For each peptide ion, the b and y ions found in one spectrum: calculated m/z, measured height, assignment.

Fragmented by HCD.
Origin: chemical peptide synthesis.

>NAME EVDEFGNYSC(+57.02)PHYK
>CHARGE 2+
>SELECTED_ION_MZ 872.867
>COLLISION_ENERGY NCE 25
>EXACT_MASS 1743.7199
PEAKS
147.113;8.0 "y1"|229.118;5.0 "b2"|310.176;17.0 "y2"|344.145;8.0 "b3"
447.235;4.0 "y3"|473.188;18.0 "b4"|544.288;52.0 "y4"|620.256;13.0 "b5"
636.777;12.0 "y10++"|701.298;16.0 "y11++"|704.318;18.0 "y5"|758.812;45.0 "y12++"
791.350;48.0 "y6"|954.414;43.0 "y7"|1068.457;27.0 "y8"|1125.478;100.0 "y9"
1201.447;4.0 "b10"|1272.547;59.0 "y10"|1401.589;10.0 "y11"|1435.558;4.0 "b12"
1516.616;21.0 "y12"|1598.622;3.0 "b13"
END

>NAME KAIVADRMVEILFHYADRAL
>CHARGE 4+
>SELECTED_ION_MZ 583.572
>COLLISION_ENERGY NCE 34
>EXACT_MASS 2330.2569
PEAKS
132.102;4.3 "y1"|200.139;13.0 "b2"|313.223;8.7 "b3"|354.687;2.9 "y6++"
359.240;14.5 "y3"|377.732;2.9 "b7++"|412.292;4.3 "b4"|423.217;75.4 "y7++"
474.267;8.7 "y4"|492.787;2.9 "b9++"|496.751;20.3 "y8++"|541.973;8.7 "b14+++"
545.304;56.5 "y5"|553.293;7.2 "y9++"|557.308;20.3 "b10++"|578.643;14.5 "y14+++"
596.327;2.9 "b15+++"|598.356;1.4 "b6"|609.835;8.7 "y10++"|613.850;31.9 "b11++"
616.986;2.9 "y15+++"|640.665;18.8 "y16+++"|658.349;1.4 "b17+++"|670.392;20.3 "b12++"
673.688;44.9 "y17+++"|674.356;29.0 "y11++"|708.367;88.4 "y6"|710.382;4.3 "b18+++"
711.382;71.0 "y18+++"|723.891;2.9 "y12++"|735.061;100.0 "y19+++"|743.926;8.7 "b13++"
789.411;1.4 "y13++"|812.456;1.4 "b14++"|845.426;24.6 "y7"|960.493;2.9 "y16++"
992.495;11.6 "y8"|1010.028;5.8 "y17++"|1105.579;2.9 "y9"|1113.609;1.4 "b10"
END

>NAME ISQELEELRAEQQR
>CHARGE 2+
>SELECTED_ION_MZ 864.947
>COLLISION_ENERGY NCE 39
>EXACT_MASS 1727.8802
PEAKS
175.119;100.0 "y1"|201.123;14.5 "b2"|303.178;19.4 "y2"|329.182;12.9 "b3"
431.236;59.7 "y3"|450.754;62.9 "y7++"|458.225;41.9 "b4"|515.275;43.6 "y8++"
560.279;21.0 "y4"|571.309;8.1 "b5"|579.797;8.1 "y9++"|585.312;3.2 "b10++"
631.316;59.7 "y5"|636.339;51.6 "y10++"|700.351;6.5 "b6"|700.860;9.7 "y11++"
764.889;11.3 "y12++"|787.417;3.2 "y6"|808.405;24.2 "y13++"|829.394;6.5 "b7"
900.501;6.5 "y7"|942.478;1.6 "b8"|1029.544;3.2 "y8"|1098.579;32.3 "b9"
1158.586;1.6 "y9"|1271.670;6.5 "y10"|1298.659;14.5 "b11"|1426.717;8.1 "b12"
1554.776;8.1 "b13"
END

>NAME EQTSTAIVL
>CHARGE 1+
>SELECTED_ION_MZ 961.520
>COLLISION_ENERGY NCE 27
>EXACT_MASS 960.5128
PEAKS
231.170;3.2 "y2"|258.108;13.7 "b2"|359.156;13.7 "b3"|446.188;7.4 "b4"
547.236;13.7 "b5"|618.273;100.0 "b6"|704.419;3.2 "y7"|731.357;79.0 "b7"
830.425;48.4 "b8"
END

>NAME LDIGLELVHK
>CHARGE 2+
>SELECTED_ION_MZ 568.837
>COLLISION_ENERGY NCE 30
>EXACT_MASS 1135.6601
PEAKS
147.113;12.0 "y1"|229.118;40.0 "b2"|284.172;31.0 "y2"|342.202;7.0 "b3"
369.729;4.0 "y6++"|383.240;9.0 "y3"|398.240;9.0 "y7++"|399.224;15.0 "b4"
454.782;49.0 "y8++"|496.324;14.0 "y4"|512.308;18.0 "b5"|625.367;31.0 "y5"
641.350;4.0 "b6"|738.451;21.0 "y6"|754.435;3.0 "b7"|795.472;100.0 "y7"
908.556;37.0 "y8"|1023.583;24.0 "y9"
END

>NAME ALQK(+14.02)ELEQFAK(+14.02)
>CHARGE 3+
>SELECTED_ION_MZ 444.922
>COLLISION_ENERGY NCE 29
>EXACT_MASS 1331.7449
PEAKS
161.128;28.0 "y1"|185.128;25.0 "b2"|190.121;2.0 "y3++"|232.166;23.0 "y2"
254.150;15.0 "y4++"|292.674;2.0 "b5++"|379.234;36.0 "y3"|507.293;43.0 "y4"
510.790;31.0 "y8++"|574.819;100.0 "y9++"|584.340;34.0 "b5"|631.361;42.0 "y10++"
636.335;25.0 "y5"|697.424;18.0 "b6"|749.419;9.0 "y6"|826.467;13.0 "b7"
878.462;16.0 "y7"|1020.572;2.0 "y8"
END

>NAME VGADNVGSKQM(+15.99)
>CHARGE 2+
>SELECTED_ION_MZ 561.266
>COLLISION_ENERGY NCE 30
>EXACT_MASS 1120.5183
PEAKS
157.097;17.0 "b2"|166.053;9.0 "y1"|228.134;7.0 "b3"|294.112;10.0 "y2"
343.161;12.0 "b4"|422.207;8.0 "y3"|447.703;2.0 "y8++"|457.204;13.0 "b5"
509.239;9.0 "y4"|511.732;2.0 "y10++"|556.273;9.0 "b6"|566.260;100.0 "y5"
665.329;16.0 "y6"|779.372;12.0 "y7"|828.421;2.0 "b9"|894.399;11.0 "y8"
956.480;3.0 "b10"|965.436;4.0 "y9"|1022.457;11.0 "y10"
END

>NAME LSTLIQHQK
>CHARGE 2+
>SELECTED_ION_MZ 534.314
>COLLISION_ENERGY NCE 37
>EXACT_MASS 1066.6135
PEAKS
147.113;15.0 "y1"|201.123;31.0 "b2"|275.171;32.0 "y2"|302.171;21.0 "b3"
327.190;5.0 "y5++"|383.732;13.0 "y6++"|412.230;99.0 "y3"|415.255;11.0 "b4"
434.256;10.0 "y7++"|477.772;12.0 "y8++"|540.289;40.0 "y4"|653.373;100.0 "y5"
766.457;47.0 "y6"|867.505;39.0 "y7"|954.537;35.0 "y8"
END

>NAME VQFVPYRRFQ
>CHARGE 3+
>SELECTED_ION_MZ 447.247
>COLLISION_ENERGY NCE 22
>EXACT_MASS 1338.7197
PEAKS
147.076;2.0 "y1"|228.134;14.0 "b2"|433.735;6.0 "y6++"|483.269;6.0 "y7++"
556.804;100.0 "y8++"|620.833;42.0 "y9++"
END

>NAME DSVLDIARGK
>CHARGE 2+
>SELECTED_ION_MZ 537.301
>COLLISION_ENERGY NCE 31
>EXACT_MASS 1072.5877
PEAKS
147.113;1.0 "y1"|203.066;22.0 "b2"|204.134;4.0 "y2"|272.682;1.0 "y5++"
302.135;34.0 "b3"|330.195;2.0 "y6++"|360.235;5.0 "y3"|386.737;22.0 "y7++"
415.219;6.0 "b4"|431.272;22.0 "y4"|436.272;20.0 "y8++"|479.788;11.0 "y9++"
530.246;6.0 "b5"|544.357;38.0 "y5"|659.383;100.0 "y6"|772.468;100.0 "y7"
870.468;2.0 "b8"|871.536;10.0 "y8"|927.489;1.0 "b9"
END

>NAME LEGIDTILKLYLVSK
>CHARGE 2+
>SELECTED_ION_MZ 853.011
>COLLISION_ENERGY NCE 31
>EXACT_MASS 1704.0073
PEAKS
147.113;21.0 "y1"|234.145;100.0 "y2"|243.134;56.0 "b2"|300.155;79.0 "b3"
333.213;32.0 "y3"|413.239;13.0 "b4"|446.297;24.0 "y4"|528.266;14.0 "b5"
548.834;2.0 "b10++"|589.381;11.0 "y10++"|609.361;26.0 "y5"|629.314;16.0 "b6"
646.895;14.0 "y11++"|686.908;1.0 "b12++"|703.437;7.0 "y12++"|722.445;29.0 "y6"
731.948;65.0 "y13++"|742.398;18.0 "b7"|796.469;25.0 "y14++"|850.540;35.0 "y7"
855.482;10.0 "b8"|963.624;51.0 "y8"|983.577;6.0 "b9"|1076.708;19.0 "y9"
1096.661;13.0 "b10"|1177.755;22.0 "y10"|1259.725;13.0 "b11"|1292.782;48.0 "y11"
1372.809;13.0 "b12"|1405.866;3.0 "y12"|1462.888;16.0 "y13"|1471.877;10.0 "b13"
1558.909;1.0 "b14"|1591.931;1.0 "y14"
END

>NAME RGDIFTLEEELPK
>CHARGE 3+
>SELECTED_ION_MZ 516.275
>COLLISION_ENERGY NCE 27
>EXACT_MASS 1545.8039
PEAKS
147.113;7.0 "y1"|244.166;50.0 "y2"|295.158;3.0 "b5++"|329.157;14.0 "b3"
345.682;14.0 "b6++"|357.250;10.0 "y3"|429.234;10.0 "y7++"|442.241;68.0 "b4"
466.745;2.0 "b8++"|479.758;4.0 "y8++"|486.292;11.0 "y4"|589.309;70.0 "b5"
615.335;43.0 "y5"|690.357;63.0 "b6"|744.377;100.0 "y6"|803.441;18.0 "b7"
857.461;37.0 "y7"|932.484;6.0 "b8"|958.509;22.0 "y8"|1061.526;2.0 "b9"
1190.569;6.0 "b10"
END